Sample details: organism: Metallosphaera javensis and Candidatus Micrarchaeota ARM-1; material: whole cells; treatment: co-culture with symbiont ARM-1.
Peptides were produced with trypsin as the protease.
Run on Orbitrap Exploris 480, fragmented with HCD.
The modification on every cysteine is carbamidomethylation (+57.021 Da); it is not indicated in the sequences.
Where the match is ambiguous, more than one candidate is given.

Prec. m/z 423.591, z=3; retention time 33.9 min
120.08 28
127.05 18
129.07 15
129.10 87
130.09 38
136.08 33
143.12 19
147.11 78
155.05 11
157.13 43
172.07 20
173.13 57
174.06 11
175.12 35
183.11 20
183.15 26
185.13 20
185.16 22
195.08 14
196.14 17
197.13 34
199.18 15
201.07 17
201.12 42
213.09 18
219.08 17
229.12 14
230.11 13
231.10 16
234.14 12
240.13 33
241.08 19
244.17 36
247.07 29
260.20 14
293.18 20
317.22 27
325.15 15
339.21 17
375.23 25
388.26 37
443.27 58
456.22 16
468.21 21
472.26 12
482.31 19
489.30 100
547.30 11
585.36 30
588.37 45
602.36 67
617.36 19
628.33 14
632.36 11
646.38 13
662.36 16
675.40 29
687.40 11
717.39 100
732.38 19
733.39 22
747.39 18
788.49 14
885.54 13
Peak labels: 129.10 y1-H2O | 130.09 y1-NH3 | 147.11 y1 | 155.05 b2-NH3 | 172.07 b2 | 201.12 y4-NH3^2 | 234.14 y2 | 443.27 y8^2 | 675.40 y6 | 788.49 y7 | 885.54 y8
Peptide: GNIVPLKEALSK (prob. 99%)
Chemical formula: C57H101N15O17
Monoisotopic mass: 1267.7500 Da
Bond coverage: 6 of 11
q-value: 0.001
Residues the ladder does not order: G1-N2, I3-V4, K7-L10